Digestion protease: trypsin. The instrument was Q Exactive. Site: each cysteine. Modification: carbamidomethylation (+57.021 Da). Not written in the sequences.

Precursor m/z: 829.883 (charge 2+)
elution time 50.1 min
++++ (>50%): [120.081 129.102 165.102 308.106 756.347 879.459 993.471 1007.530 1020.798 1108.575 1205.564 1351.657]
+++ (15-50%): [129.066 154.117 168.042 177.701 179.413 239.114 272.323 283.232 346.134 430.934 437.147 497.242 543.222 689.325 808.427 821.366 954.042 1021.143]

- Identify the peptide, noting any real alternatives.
  FCENTQAGEGRVYK, confident

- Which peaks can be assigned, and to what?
  y7 (808.427) | y8 (879.459) | y9 (1007.530) | y10 (1108.575) | y12 (1351.657) | y13^2 (756.347) | b2 (308.106) | b3 (437.147) | y1-18 (129.102) | prec-17^2 (821.366) | internal AG (129.066) | immonium F (120.081)

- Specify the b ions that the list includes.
  b2 and b3.

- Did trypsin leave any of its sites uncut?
  1 missed, following R11.

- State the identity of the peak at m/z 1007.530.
  m/z 1007.530 represents y9, namely the last 9 residues (QAGEGRVYK), charge 1+.